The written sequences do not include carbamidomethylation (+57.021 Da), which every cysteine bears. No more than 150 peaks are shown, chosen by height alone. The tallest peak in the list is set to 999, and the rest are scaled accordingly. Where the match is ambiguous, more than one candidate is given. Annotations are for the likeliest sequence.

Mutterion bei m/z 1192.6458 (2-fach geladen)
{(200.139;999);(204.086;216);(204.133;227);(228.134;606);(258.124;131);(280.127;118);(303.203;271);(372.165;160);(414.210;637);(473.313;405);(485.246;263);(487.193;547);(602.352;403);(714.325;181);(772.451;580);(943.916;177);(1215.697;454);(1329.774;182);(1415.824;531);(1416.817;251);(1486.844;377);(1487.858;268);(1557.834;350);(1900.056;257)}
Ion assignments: 204.133 y2, 303.203 y3, 473.313 y5, 602.352 y6, 772.451 y8, 1215.697 y12, 1415.824 y14, 1486.844 y15, 1900.056 y19, 228.134 b2, 414.210 b3, 485.246 b4, 714.325 b6, 200.139 a2, 258.124 int. WA, 372.165 int. WAN, 487.193 int. WAND, 1416.817 y14 isotope, 1487.858 y15 isotope
Candidate: NIWANDLAASLTTLQGLEGIVGK
Confidence: very high, 99%
Molecular formula: C106H174N28O34; Error: +1.0 ppm; Share of listed intensity explained: 88%; Bonds covered: 12 of 22; Measured neutral mass: 2383.277 Da; Stretches of unproven order: N1-I2, N5-D6, L7-A8, S10-L11, T12-Q15, G16-L17, G19-I20, G22-K23

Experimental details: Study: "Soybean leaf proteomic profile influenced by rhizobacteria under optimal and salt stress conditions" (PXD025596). Species of origin: Glycine max. The sample: material: leaf; setting: growth chamber, vermiculite; time: 28 days after planting. The protease here was trypsin. The peptides were measured on Q Exactive HF.